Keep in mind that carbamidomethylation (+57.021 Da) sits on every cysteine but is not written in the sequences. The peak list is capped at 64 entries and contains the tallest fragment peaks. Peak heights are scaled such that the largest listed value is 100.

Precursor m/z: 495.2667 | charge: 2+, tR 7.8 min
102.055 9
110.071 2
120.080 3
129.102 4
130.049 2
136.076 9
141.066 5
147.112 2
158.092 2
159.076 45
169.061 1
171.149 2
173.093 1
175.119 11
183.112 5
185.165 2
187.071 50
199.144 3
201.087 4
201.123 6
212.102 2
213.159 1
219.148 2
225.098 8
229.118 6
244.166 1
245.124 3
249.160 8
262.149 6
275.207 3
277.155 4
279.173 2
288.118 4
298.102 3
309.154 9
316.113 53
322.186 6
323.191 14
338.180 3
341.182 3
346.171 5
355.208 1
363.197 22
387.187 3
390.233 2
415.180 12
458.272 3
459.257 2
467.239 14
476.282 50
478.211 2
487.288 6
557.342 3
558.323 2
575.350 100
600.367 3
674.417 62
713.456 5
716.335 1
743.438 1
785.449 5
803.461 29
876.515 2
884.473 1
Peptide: DAEVVLTSR
Probability correct: 99%
Could also be: none
Formula: C41H72N12O16
Calculated mass: 988.5189 Da
Precursor error: -0.1 ppm
Bonds covered: 7 of 8
Stretches of unproven order: D1-A2
Matched peaks: y5+ 575.350, y6+ 674.417, b3+ 316.113, y4+ 476.282, b2+ 187.071, a2+ 159.076, y7+ 803.461, y3+ 363.197, b4+ 415.180, y1+ 175.119, imm(E) 102.055, int EV-CO 201.123, int EV 229.118, y2+ 262.149, y7-H2O+ 785.449, y3-NH3+ 346.171, a3+ 288.118, int AE 201.087, b3-H2O+ 298.102, y2-NH3+ 245.124, a4+ 387.187, y4-H2O+ 458.272, y5-H2O+ 557.342, int VV 199.144, int VV-CO 171.149, y1-NH3+ 158.092, y4-NH3+ 459.257, int VL-CO 185.165, y5-H2O++ 279.173, y5-NH3+ 558.323, int AE-CO 173.093, int VL 213.159, b2-H2O+ 169.061

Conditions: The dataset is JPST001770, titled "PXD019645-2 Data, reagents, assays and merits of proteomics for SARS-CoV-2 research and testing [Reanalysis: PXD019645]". Peptides were generated by digestion with trypsin. The mass spectrometer used for acquisition was Orbitrap Fusion Lumos.